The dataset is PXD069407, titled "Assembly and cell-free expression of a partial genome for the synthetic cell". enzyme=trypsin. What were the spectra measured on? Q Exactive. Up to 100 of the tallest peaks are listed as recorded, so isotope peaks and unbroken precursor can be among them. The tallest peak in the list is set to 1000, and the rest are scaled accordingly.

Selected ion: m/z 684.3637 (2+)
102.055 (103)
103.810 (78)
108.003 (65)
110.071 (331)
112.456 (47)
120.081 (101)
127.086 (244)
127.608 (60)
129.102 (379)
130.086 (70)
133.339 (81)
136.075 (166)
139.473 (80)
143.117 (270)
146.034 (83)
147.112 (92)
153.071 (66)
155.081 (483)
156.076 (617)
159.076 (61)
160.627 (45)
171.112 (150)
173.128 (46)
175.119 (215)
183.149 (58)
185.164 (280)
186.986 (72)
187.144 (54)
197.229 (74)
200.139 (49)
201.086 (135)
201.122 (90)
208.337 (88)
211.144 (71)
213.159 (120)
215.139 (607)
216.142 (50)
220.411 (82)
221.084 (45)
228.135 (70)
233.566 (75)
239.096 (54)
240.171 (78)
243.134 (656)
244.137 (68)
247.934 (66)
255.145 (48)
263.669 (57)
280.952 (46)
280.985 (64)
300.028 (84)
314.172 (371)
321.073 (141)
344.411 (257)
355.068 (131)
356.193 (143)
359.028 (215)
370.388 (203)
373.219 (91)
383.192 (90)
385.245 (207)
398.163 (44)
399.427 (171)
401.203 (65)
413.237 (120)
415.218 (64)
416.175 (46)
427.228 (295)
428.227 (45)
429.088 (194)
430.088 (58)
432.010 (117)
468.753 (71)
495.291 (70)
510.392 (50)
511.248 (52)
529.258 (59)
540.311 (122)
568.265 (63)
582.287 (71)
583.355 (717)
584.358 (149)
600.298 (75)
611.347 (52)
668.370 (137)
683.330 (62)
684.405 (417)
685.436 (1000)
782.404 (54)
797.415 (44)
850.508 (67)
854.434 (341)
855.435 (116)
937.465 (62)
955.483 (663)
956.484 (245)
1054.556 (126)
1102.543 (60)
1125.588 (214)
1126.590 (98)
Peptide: IEAVTGEGAIATVH
ID confidence: confident
Next best: none
Modified residues: none
Theoretical neutral mass: 1366.7092 Da
Intensity explained: 38%
Source protein: Alanine--tRNA ligase (alaS, P00957)
Neutral mass: 1366.713 Da
Stretches of unproven order: I1-E2
Labelled peaks: 102.055 is imm(E), 110.071 is imm(H), 156.076 is y1, 215.139 is a2, 216.142 is a2 13C, 243.134 is b2, 244.137 is b2 13C, 255.145 is y2, 314.172 is b3, 356.193 is y3, 385.245 is a4, 401.203 is internal-EAVT, 413.237 is b4, 427.228 is y4, 428.227 is y4 13C, 540.311 is y5, 611.347 is y6, 668.370 is y7, 797.415 is y8, 854.434 is y9, 855.435 is y9 13C, 937.465 is y10-H2O, 955.483 is y10, 956.484 is y10 13C, 1054.556 is y11, 1125.588 is y12, 1126.590 is y12 13C